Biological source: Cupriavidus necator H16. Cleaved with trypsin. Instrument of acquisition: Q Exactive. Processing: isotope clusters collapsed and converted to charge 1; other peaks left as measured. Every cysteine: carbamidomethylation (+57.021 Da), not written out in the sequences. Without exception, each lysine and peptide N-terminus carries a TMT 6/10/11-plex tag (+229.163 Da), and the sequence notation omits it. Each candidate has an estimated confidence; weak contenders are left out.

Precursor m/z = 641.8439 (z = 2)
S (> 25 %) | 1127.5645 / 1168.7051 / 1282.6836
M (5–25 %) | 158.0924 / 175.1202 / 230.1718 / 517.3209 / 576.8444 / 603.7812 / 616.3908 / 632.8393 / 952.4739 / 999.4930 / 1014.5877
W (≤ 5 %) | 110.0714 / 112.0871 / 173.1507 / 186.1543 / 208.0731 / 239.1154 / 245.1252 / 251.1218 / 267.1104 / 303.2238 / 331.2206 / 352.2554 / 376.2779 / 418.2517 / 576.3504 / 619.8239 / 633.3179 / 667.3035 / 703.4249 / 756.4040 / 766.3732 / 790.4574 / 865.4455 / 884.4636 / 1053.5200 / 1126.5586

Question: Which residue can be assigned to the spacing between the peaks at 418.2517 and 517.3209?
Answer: The interval measures 99.0692 and matches valine (V), residue mass 99.0684.

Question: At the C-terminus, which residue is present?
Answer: R (arginine).

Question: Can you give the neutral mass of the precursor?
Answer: 1281.673 Da [(m/z − 1.00728) × 2].

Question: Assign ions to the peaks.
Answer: 112.0871 [immonium R-NH3], 158.0924 [y1-NH3], 175.1202 [y1], 230.1718 [cleaved tag], 245.1252 [y2-NH3], 303.2238 [a1], 331.2206 [b1], 418.2517 [b2], 517.3209 [b3], 616.3908 [b4], 632.8393 [precursor-H2O++], 667.3035 [y7], 703.4249 [b5], 766.3732 [y8], 790.4574 [b6], 865.4455 [y9], 952.4739 [y10], 1282.6836 [precursor]

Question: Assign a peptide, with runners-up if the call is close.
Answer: TSVVSSSGSSR 99%